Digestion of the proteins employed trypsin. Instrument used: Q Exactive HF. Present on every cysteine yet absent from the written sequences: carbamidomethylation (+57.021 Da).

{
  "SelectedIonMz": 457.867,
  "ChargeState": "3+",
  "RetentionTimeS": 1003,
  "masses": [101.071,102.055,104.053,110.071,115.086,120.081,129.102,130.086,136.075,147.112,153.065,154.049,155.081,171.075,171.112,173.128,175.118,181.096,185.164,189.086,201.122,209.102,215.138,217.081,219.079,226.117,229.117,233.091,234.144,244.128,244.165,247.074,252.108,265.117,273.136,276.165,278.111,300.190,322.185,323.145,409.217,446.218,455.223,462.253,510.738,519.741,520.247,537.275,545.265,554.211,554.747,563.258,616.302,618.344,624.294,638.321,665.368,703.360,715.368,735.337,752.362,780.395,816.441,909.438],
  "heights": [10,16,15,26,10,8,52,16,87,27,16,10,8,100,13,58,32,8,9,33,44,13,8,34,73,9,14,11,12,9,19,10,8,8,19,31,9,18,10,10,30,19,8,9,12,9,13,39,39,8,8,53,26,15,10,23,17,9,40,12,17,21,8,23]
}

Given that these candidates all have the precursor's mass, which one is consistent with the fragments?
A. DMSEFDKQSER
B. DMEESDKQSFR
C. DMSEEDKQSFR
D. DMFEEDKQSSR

C, sequence DMSEEDKQSFR.

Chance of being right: 99%
Annotated peaks: y1 175.118, y2 322.185, y3 409.217, y4 537.275, y5 665.368, y6 780.395, y7 909.438, y7^2 455.223, y8^2 519.741, y9^2 563.258, b2 247.074, y4-NH3 520.247, y7-H2O^2 446.218, y8-H2O^2 510.738, y9-NH3^2 554.747, a2 219.079, immonium Q 101.071, immonium E 102.055, immonium M 104.053, immonium F 120.081